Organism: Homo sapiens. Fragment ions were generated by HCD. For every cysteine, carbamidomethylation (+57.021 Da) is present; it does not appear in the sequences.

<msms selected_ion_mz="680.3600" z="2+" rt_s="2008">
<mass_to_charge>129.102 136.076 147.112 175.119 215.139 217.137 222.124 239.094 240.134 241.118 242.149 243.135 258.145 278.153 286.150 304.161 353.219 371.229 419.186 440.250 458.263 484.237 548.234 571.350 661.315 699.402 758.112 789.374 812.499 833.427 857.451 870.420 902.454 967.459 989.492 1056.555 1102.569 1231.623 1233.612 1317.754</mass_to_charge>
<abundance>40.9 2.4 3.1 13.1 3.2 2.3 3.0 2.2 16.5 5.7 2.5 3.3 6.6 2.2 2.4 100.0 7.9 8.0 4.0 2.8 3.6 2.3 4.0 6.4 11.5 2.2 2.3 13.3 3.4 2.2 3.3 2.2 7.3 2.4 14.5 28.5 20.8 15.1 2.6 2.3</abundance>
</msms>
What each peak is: y1 +R (175.119), y2 +E (304.161), y3 +D (419.186), y4 +E (548.234), y5 +I (661.315), y6 +Q (789.374), y7 +I (902.454), y8 +S (989.492), y9 +L (1102.569), y10 +E (1231.623), b2 +KE (258.145), b3 +L (371.229), b4 +S (458.263), b5 +I (571.350), b6 +Q (699.402), b7 +I (812.499), b9 +ED (1056.555), y2-H2O (286.150), b2-H2O (240.134), b2-NH3 (241.118), b3-H2O (353.219), b4-H2O (440.250), internal EL-CO (215.139), internal IQ (242.149), internal EL (243.135)
Interpretation: KELSIQIEDER [0.99]
Mods: none | Precursor mass error: +0.9 ppm | From protein: Cingulin (CGN, Q9P2M7) | Position in protein: 1083-1093 | Protein's organism: Homo sapiens